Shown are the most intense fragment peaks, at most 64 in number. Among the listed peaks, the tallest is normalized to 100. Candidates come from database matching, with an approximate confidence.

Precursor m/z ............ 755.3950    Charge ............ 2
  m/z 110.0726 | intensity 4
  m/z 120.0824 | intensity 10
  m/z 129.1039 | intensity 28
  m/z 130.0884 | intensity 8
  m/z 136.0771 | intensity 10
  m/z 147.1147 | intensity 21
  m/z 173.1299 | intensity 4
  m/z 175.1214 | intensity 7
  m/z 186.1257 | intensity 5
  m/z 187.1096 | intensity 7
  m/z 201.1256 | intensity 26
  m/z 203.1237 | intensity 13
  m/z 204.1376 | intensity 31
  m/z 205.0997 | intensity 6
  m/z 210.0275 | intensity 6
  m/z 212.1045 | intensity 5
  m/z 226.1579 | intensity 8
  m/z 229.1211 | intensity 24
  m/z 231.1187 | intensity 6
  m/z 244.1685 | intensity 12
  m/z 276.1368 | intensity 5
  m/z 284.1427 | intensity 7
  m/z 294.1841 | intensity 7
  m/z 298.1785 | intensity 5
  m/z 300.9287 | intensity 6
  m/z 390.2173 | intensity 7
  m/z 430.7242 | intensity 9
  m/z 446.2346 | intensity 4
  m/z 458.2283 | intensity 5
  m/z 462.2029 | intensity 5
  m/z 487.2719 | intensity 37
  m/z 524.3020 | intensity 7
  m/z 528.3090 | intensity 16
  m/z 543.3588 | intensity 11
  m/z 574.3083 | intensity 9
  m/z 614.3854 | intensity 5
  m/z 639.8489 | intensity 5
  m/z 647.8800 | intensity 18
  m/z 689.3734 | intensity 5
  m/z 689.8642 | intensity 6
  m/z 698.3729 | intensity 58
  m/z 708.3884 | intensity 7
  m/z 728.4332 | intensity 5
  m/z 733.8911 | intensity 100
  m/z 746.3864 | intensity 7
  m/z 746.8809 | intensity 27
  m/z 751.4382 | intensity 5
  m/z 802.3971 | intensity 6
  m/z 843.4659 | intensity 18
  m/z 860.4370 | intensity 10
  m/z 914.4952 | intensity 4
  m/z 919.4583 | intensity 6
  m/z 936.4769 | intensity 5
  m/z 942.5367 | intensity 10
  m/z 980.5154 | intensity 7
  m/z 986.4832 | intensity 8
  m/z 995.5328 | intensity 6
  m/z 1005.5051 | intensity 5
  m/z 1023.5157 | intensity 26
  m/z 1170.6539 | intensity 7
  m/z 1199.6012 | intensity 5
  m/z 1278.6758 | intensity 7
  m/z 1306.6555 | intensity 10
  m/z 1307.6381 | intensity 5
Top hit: (+43.01)-APVGRPSPMSPWGK (prob. 0.90)
Calculated monoisotopic mass: 1508.7558 Da; Explained intensity: 45%; Residues whose order the peaks leave open: G4-R5, P6-S7, P8-M9
Assigned peaks:
mz,ion
698.37,y13^2
487.27,y4
204.14,y2
129.10,y1-18
746.88,precursor-17^2
1023.52,b10
147.11,y1
1306.66,b12
574.31,y5
130.09,y1-17
986.48,y9
746.39,precursor-18^2
524.30,b5
187.11,y2-17
390.22,y3
708.39,b7
689.86,y13-17^2
802.40,y7
919.46,b9-17
186.13,y2-18
1199.60,y11
1005.51,b10-18
936.48,b9
212.10,b2
689.37,y13-18^2

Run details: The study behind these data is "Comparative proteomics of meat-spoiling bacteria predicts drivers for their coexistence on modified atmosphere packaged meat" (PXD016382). Sample conditions: material: bacterial cells; medium: meat simulation medium; time: exponential growth phase. Cleaved with trypsin. Spectra were acquired by HCD fragmentation; the instrument was Q Exactive HF-X.